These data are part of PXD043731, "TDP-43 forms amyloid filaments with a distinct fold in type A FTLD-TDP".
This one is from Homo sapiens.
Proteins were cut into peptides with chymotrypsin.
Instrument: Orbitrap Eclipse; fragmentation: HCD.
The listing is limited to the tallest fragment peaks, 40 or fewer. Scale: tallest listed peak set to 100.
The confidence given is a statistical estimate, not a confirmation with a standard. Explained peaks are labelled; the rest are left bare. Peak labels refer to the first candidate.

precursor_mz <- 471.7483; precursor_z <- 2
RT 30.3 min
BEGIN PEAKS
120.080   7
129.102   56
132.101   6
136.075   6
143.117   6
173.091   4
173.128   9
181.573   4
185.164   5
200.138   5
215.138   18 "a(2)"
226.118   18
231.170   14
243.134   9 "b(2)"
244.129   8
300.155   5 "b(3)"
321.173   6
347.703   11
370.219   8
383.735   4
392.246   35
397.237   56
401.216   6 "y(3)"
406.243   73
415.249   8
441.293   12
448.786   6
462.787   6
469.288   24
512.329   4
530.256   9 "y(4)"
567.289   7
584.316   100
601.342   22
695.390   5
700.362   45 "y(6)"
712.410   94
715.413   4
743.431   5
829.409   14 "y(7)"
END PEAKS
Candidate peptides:
  LEGLEERP (prob. 90%)
Mods: none
Formula: C40H67N11O15
Precursor mass error: +0.3 ppm
Share of listed intensity explained: 14%
Cleavages seen: 5 of 7
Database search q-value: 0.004
Protein: Proteasome subunit alpha type-1 (PSMA1, P25786)
Termini: one end was not made by the enzyme
Order not shown by the fragments: E6-P8